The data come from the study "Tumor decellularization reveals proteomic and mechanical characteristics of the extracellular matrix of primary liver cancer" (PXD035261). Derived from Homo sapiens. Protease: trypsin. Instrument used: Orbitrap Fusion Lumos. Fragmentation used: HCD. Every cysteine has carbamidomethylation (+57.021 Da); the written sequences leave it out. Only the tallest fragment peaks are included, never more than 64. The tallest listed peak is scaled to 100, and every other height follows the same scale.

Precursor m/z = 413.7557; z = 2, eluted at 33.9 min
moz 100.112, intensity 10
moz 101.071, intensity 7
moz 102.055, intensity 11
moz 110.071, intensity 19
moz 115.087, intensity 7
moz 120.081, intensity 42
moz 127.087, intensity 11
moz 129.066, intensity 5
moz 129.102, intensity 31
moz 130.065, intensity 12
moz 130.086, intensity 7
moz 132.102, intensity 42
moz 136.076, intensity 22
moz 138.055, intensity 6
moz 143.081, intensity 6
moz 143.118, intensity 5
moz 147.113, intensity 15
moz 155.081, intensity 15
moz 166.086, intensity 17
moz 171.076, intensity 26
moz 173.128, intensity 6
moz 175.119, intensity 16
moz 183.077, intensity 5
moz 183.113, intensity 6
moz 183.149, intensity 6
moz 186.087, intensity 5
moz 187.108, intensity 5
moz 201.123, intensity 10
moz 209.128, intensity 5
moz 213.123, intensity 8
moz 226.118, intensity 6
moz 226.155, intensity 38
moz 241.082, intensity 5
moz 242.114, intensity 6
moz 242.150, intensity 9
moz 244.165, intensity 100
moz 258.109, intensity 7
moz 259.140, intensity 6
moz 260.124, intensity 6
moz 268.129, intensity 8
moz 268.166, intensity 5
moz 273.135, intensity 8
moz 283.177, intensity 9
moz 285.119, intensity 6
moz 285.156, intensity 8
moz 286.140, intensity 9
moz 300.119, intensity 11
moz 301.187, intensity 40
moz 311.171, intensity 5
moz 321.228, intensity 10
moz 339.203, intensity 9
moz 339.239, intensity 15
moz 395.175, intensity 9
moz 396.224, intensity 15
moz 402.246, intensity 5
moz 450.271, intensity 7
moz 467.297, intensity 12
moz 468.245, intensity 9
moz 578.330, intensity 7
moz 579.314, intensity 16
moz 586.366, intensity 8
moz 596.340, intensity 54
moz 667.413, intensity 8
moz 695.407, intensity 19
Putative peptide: KPIQEVL (about even); or KPIQEVI (about even)
Mass alone cannot separate the I and L versions.
Neutral mass: 825.497 Da
Labelled peaks (first sequence): 132.102 (y1) | 226.155 (b2) | 339.239 (b3) | 467.297 (b4) | 596.340 (b5) | 695.407 (b6) | 209.128 (b2-NH3) | 321.228 (b3-H2O) | 450.271 (b4-NH3) | 578.330 (b5-H2O) | 579.314 (b5-NH3) | 339.203 (b6-H2O++) | 667.413 (a6) | 468.245 (internal PIQE) | 101.071 (Imm-Q) | 102.055 (Imm-E)